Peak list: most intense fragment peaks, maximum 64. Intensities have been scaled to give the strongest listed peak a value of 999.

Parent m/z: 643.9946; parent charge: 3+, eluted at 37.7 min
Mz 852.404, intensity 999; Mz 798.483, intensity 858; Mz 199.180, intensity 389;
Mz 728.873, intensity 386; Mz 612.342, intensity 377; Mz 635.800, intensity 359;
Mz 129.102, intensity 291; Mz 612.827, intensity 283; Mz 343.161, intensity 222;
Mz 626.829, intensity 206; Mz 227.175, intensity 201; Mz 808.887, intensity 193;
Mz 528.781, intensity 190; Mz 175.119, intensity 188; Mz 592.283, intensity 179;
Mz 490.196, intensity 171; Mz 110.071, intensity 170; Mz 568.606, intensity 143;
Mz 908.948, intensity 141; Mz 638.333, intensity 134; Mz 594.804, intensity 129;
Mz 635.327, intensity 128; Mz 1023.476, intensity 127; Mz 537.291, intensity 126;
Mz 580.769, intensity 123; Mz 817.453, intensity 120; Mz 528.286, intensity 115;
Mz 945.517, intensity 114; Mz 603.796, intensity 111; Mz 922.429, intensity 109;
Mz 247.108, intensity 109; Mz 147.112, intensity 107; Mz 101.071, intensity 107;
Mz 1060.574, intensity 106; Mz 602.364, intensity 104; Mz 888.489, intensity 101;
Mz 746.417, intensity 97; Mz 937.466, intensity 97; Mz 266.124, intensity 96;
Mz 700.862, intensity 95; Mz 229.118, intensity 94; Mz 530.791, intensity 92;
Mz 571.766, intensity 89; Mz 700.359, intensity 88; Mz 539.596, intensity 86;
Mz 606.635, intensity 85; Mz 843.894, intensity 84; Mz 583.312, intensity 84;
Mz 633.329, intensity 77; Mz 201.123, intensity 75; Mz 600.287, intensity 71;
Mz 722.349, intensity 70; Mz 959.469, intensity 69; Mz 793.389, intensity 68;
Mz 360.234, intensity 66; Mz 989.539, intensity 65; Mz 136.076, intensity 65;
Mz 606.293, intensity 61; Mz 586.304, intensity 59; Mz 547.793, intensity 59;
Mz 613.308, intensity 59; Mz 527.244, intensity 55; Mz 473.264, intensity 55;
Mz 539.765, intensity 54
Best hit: ILSC(+57.02)GFSAGHGESRPAKR 99%
Molecular formula: C81H132N28O25S | Mass error: -1.0 ppm | Bonds covered: 9 of 17 | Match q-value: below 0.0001 | Neutral mass: 1928.962 Da
Peak assignments:
110.071,immonium H
175.119,y1
199.180,a2
227.175,b2
266.124,int(AGH)
539.596,y15^3
547.793,y10^2
568.606,y16^3
583.312,y11^2
626.829,y12^2
700.359,y13^2
700.862,y13^2 isotope
728.873,y14^2
808.887,y15^2
843.894,y16-NH3^2
852.404,y16^2
908.948,y17^2
Further peaks fit a co-eluting peptide: VEATAAIEGSGKR (2+), giving b2 229.118, y3 360.234, y6 633.329, y7 746.417, y8 817.453, y9 888.489, y10 989.539, y11 1060.574

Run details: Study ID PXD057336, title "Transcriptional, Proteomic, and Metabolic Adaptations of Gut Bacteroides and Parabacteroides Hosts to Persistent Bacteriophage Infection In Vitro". The proteins were cleaved with trypsin. Instrument: Orbitrap Exploris 480 (fragmentation by HCD).